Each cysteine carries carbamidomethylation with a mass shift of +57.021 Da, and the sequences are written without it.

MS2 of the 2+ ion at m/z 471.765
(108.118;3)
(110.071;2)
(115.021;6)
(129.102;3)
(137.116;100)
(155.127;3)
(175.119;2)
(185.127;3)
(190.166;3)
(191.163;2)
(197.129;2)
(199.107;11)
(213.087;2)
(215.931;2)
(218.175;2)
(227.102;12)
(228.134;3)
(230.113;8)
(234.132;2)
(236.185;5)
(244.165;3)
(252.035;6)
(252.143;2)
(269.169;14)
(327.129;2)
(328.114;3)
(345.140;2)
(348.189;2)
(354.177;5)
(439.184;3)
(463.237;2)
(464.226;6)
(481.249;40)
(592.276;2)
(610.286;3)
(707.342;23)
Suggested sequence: K[+8.0142]VPEPDNK[+8.0142] (99%)
Formula: C28[13C]12H67N7[15N]4O14; Bond coverage: 5 of 7; Protein's organism: Homo sapiens; Order not fixed by the main ion series: K1-V2, P5-D6
Peak assignments: {"y_1": 155.127, "y_2": 269.169, "y_4": 481.249, "y_5": 610.286, "y_6": 707.342, "y_6^2": 354.177, "b_2": 236.185, "y_1-H2O": 137.116, "y_2-NH3": 252.143, "y_4-H2O": 463.237, "y_4-NH3": 464.226, "y_5-H2O": 592.276, "b_2-H2O": 218.175, "internal PDN": 327.129, "internal PEPD": 439.184}

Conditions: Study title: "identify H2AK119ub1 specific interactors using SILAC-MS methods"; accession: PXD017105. The sample was prepared from Homo sapiens. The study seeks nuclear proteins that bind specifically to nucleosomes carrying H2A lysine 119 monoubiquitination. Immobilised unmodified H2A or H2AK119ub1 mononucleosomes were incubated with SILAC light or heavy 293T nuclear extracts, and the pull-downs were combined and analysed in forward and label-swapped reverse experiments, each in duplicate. SILAC-labelled 293T nuclear extract; pull-down with biotinylated H2A or H2AK119ub1 mononucleosomes on streptavidin beads; light and heavy eluates combined, in-gel digested; nano-LC-MS/MS on Easy nLC 1000 with Q Exactive. Experimental condition: strain: HEK293T; material: nuclear extract pull-down; extract: mononucleosome pull-down, in-gel digest; bait: H2AK119ub1 mononucleosome and unmodified H2A mononucleosome mixed. Digested with trypsin. Data were collected with HCD fragmentation on Q Exactive.